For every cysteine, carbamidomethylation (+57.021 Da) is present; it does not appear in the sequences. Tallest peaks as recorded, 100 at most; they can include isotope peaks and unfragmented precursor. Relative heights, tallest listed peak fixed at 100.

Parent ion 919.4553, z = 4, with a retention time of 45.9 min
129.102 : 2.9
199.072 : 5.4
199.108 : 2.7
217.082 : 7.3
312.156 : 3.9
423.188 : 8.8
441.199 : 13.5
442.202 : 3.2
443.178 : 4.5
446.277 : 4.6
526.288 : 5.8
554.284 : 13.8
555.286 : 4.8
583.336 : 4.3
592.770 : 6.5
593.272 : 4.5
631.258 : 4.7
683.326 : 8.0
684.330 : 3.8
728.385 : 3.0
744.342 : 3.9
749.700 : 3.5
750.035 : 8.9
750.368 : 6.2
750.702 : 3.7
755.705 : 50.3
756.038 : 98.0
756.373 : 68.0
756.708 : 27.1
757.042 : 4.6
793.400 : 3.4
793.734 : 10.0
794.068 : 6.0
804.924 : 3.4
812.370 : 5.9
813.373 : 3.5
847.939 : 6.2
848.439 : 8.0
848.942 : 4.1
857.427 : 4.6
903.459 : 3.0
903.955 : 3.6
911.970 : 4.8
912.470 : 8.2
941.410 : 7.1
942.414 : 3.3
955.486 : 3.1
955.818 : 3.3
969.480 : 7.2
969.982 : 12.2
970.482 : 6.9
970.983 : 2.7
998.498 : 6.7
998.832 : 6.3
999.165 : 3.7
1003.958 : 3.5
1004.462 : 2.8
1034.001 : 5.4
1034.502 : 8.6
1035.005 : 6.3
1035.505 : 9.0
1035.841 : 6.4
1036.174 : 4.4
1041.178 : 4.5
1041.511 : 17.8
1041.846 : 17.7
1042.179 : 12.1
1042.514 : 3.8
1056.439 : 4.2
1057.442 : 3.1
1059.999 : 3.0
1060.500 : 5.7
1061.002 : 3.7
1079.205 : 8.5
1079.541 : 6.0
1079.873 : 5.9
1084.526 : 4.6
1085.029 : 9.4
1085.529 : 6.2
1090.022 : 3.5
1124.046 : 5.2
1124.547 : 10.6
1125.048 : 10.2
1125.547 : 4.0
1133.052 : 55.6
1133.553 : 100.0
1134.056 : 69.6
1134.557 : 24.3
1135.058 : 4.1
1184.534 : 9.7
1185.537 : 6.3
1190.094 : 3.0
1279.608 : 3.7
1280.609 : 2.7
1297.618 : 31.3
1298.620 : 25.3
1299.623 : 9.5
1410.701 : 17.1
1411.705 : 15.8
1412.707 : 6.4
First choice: (pyro)-QLSEIEEEDKLLPTEDQSFNDLAHDVIHWIK (99%)
Formula: C164H248N40O56 | Precursor mass error: +3.6 ppm | Protein: Nesprin-2 (SYNE2, Q8WXH0) | Position in protein: 2028-2058 | Taxon: Homo sapiens | Neutral mass: 3673.792 Da
Fragment ions: y1-H2O = 129.102, internal SE-H2O = 199.072, internal PT = 199.108, internal SE = 217.082, b3 = 312.156, b4-H2O = 423.188, b4 = 441.199, b4 13C = 442.202, internal PTED = 443.178, y3 = 446.277, a5 = 526.288, b5 = 554.284, b5 13C = 555.286, y4 = 583.336, b10++ = 592.770, b10++ 13C = 593.272, b6 = 683.326, b6 13C = 684.330, y19+++ = 755.705, y19+++ 13C = 756.038, y19+++ 13C2 = 756.373, y19+++ 13C3 = 756.708, y20+++ = 793.400, b7 = 812.370, b7 13C = 813.373, y14++ = 847.939, y14++ 13C = 848.439, y14++ 13C2 = 848.942, y15-NH3++ = 903.459, y15-NH3++ 13C = 903.955, y15++ = 911.970, y15++ 13C = 912.470, b8 = 941.410, b8 13C = 942.414, y16++ = 969.480, y16++ 13C = 969.982, y16++ 13C2 = 970.482, y16++ 13C3 = 970.983, y17++ = 1034.001, y17++ 13C = 1034.502, y17++ 13C2 = 1035.005, y17++ 13C3 = 1035.505, y26+++ = 1041.178, b9 = 1056.439, b9 13C = 1057.442, y18++ = 1084.526, y18++ 13C = 1085.029, y18++ 13C2 = 1085.529, y19-H2O++ = 1124.046, y19-NH3++ = 1124.547, y19-NH3++ 13C = 1125.048, y19-NH3++ 13C2 = 1125.547, y19++ = 1133.052, y19++ 13C = 1133.553, y19++ 13C2 = 1134.056, y19++ 13C3 = 1134.557, b10 = 1184.534, b10 13C = 1185.537, b11-H2O = 1279.608, b11-H2O 13C = 1280.609, b11 = 1297.618, b11 13C = 1298.620, b11 13C2 = 1299.623, b12 = 1410.701, b12 13C = 1411.705, b12 13C2 = 1412.707

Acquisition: Taxon: Homo sapiens. Conditions of this sample: clinical group: histologically normal; time: fetal; material: ovary; extract: basic reversed-phase peptide fractionation; method: basic reversed-phase fractionation, LTQ Orbitrap Velos; fraction: 20. Enzyme: trypsin. Note that fragmentation was by HCD.